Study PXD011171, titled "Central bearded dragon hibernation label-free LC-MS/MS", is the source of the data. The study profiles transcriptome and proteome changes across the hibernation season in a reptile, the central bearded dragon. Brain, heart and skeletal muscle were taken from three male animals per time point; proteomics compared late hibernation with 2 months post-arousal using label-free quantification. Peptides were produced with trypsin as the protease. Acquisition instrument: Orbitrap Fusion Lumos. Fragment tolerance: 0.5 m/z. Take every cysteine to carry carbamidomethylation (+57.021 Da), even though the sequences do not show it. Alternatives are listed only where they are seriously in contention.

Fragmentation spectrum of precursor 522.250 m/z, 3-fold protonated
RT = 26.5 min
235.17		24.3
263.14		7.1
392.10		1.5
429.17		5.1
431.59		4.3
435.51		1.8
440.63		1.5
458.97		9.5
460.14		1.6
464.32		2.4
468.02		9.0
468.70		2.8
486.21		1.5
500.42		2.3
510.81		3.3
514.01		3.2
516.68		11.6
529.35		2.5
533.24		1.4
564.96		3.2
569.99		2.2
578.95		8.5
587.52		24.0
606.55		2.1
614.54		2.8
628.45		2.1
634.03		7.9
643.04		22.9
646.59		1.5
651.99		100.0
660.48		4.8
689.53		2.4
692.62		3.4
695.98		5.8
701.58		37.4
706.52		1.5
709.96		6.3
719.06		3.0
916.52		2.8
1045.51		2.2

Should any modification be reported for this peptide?
No, none.

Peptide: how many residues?
A total of 12 residues.

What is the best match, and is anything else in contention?
  YVEKEGRHCCVK: 0.99

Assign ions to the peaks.
a2 = 235.17 | b2 = 263.14 | b3 = 392.10 | b7(2+) = 431.59 | y7(2+) = 458.97 | b8(2+) = 500.42 | precursor-18(3+) = 516.68 | y9(2+) = 587.52 | y10-18(2+) = 643.04 | y10(2+) = 651.99 | b10(2+) = 660.48 | y11(2+) = 701.58 | b11(2+) = 709.96 | y7 = 916.52 | y8 = 1045.51

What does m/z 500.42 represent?
m/z 500.42, ion b8(2+), the first 8 residues (YVEKEGRH), charge 2+.

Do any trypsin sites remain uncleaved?
Uncut after K4 and R7; total 2.

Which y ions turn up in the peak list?
y7, y8, y9, y10 and y11.